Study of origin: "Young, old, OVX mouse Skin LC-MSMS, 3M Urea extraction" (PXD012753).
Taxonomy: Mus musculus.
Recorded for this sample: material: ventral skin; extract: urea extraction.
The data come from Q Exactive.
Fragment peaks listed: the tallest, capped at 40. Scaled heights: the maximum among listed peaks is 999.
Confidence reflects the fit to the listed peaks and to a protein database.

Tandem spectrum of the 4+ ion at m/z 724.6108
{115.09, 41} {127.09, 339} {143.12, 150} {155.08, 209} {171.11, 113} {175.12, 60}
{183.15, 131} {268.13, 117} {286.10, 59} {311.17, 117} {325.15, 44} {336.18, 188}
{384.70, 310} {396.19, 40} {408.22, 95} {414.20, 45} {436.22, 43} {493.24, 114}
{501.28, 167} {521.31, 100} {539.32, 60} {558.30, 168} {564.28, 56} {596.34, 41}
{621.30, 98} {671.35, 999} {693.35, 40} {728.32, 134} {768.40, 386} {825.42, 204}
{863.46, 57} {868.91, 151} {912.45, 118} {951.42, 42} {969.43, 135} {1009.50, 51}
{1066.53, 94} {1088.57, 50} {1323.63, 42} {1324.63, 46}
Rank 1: not identified